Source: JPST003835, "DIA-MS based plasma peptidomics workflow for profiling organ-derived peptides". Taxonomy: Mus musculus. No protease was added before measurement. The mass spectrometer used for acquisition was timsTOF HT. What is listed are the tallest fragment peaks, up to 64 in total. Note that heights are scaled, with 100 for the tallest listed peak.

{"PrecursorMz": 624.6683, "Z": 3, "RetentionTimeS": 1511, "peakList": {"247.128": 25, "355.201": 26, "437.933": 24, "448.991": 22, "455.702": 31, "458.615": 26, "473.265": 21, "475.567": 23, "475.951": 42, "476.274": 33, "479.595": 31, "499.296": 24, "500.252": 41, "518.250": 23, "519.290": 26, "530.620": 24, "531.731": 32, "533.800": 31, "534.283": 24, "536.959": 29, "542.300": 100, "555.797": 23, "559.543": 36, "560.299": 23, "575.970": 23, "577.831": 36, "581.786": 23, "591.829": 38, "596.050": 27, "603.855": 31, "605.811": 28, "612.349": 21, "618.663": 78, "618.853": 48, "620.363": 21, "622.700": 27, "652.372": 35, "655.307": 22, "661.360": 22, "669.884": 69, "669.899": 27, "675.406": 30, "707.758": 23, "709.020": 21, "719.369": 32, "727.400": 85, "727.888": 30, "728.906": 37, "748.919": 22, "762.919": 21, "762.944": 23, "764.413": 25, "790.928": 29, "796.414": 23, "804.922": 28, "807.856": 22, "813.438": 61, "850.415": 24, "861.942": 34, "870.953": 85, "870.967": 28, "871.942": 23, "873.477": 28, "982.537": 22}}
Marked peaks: y2 +DL (247.128) | b4 (500.252) | b10²⁺ (542.300) | b11²⁺ +V (591.829) | b13²⁺ +GV (669.884) | b14²⁺ +D (727.400) | b15²⁺ +A (762.919) | b16²⁺ +T (813.438) | b17²⁺ +D (870.953) | b7-H2O (764.413) | b13-NH3²⁺ (661.360) | b16-NH3²⁺ (804.922) | b17-H2O²⁺ (861.942) | prec-H2O³⁺ (618.663)
Leading candidate: QRTNPKGTISVGVDATDL (prob. 0.90)
Chemical formula: C78H134N24O29
Calculated mass: 1870.9749 Da
Error: +4.4 ppm
Matched intensity: 34%
Bonds covered: 8 of 17
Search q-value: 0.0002
Protein: DnaJ homolog subfamily C member 11 (Dnajc11, Q5U458)
Taxon: Mus musculus
Observed mass: 1870.983 Da
Stretches of unproven order: Q1-N4, P5-S10, G12-V13